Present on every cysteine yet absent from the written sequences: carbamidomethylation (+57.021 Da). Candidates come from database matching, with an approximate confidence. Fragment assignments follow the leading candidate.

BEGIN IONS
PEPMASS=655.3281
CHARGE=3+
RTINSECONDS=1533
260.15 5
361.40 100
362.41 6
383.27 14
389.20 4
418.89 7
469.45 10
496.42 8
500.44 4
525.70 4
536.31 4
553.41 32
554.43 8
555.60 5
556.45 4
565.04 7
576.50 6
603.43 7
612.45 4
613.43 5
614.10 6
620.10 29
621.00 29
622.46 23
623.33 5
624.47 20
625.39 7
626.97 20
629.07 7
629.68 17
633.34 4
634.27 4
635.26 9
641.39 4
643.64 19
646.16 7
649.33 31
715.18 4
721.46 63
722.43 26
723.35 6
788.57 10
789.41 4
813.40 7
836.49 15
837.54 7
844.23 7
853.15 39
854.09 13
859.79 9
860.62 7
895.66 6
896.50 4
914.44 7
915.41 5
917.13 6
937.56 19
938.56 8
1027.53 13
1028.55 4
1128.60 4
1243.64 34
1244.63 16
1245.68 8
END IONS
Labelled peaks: 383.27 is y_3 +HAR, 496.42 is y_4 +I, 553.41 is y_5 +G, 624.47 is y_6 +A, 721.46 is y_7 +P, 836.49 is y_8 +D, 418.89 is y_8^2+, 937.56 is y_9 +T, 469.45 is y_9^2+, 576.50 is y_11^2+ +TI, 788.57 is y_14^2+ +FNY, 853.15 is y_15^2+ +E, 917.13 is y_16^2+ +K, 260.15 is b_2 +MK, 389.20 is b_3 +E, 813.40 is b_6 +FNY, 914.44 is b_7 +T, 1027.53 is b_8 +I, 1128.60 is b_9 +T, 565.04 is b_9^2+, 1243.64 is b_10 +D, 622.46 is b_10^2+, 859.79 is b_15^2+, 895.66 is b_16^2+ +A, 633.34 is b_5-NH3, 361.40 is y_7^2+ or a_3, 649.33 is parent-H2O^3+, 554.43 is y_5 M+1, 625.39 is y_6 M+1, 722.43 is y_7 M+1, 837.54 is y_8 M+1, 915.41 is b_7 M+1, 938.56 is y_9 M+1, 1028.55 is b_8 M+1, 1244.63 is b_10 M+1
Assignment: MKEFNYTITDPAGIHAR, 99%
Backbone bonds with an ion: 14 of 16; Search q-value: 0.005; Order taken from the database: F4-Y6

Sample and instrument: Source organism: Eubacterium limosum. Recorded for this sample: strain: ATCC 8486; material: cells; medium: defined medium with 50 mM proline betaine; treatment: growth substrate proline betaine. The digesting enzyme was trypsin. Tandem mass spectra were obtained on Orbitrap Fusion. Fragment m/z values are accurate only to about 0.5.